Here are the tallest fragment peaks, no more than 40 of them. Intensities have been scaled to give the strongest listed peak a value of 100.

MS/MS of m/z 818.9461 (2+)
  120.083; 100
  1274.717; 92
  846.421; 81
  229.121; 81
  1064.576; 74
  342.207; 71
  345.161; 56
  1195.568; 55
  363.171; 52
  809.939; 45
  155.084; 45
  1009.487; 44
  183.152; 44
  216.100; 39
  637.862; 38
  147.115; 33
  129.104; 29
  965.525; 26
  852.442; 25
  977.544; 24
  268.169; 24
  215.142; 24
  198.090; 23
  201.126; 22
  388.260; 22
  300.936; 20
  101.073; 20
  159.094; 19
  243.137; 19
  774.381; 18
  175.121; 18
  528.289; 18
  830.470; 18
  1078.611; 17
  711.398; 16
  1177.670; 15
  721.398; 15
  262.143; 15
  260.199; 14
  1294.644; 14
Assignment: ELSTQLLMFDAIQK - highly likely, 95%
Mods: none | Calculated mass: 1635.8542 Da | Error: +14.3 ppm | Explained intensity: 26% | Cleavages seen: 7 of 13 | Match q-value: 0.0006 | Termini: one end was not made by the enzyme | Order taken from the database: E1-L2, S3-Q5, F9-A11, I12-Q13
Fragment annotation:
y1: 147.115
y3: 388.260
y6: 721.398
y7: 852.442
y8: 965.525
y9: 1078.611
b2: 243.137
y1-H2O: 129.104
a2: 215.142
prec-H2O^2: 809.939
immonium Q: 101.073
immonium F: 120.083

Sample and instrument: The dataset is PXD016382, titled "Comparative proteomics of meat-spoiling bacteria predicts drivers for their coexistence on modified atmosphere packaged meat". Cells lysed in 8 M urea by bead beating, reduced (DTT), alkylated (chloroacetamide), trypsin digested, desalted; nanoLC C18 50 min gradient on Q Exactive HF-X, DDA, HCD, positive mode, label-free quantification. The sample: material: bacterial cells; medium: meat simulation medium; time: exponential growth phase. Protease: trypsin. Mass spectrometer: Q Exactive HF-X. Fragmentation method: HCD.